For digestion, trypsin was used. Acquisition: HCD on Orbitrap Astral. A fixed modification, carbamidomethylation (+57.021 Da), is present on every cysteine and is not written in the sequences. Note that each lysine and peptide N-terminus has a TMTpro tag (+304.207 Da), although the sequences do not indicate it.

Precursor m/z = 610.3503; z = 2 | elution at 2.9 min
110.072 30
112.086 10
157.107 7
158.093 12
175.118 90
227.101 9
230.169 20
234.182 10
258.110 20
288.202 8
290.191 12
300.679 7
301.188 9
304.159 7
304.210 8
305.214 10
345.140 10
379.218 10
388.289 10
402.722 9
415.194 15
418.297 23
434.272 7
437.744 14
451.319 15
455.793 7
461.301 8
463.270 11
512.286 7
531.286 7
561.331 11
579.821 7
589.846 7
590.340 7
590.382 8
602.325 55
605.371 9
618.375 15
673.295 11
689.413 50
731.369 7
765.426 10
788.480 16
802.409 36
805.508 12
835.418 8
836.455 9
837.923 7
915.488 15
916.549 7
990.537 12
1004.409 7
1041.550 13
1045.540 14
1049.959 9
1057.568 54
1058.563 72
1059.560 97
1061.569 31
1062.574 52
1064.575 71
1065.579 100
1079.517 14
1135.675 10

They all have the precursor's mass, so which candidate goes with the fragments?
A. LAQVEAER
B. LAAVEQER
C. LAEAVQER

The peptide is LAEAVQER (C).

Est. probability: 0.99
Annotated peaks:
| m/z | ion |
|---|---|
| 175.118 | y1+ |
| 304.159 | y2+ |
| 531.286 | y4+ |
| 602.325 | y5+ |
| 731.369 | y6+ |
| 802.409 | y7+ |
| 418.297 | b1+ |
| 618.375 | b3+ |
| 689.413 | b4+ |
| 788.480 | b5+ |
| 916.549 | b6+ |
| 157.107 | y1-H2O+ |
| 158.093 | y1-NH3+ |
| 415.194 | y3-NH3+ |
| 590.382 | a3+ |
| 112.086 | immonium R-NH3 |
| 305.214 | cleaved tag |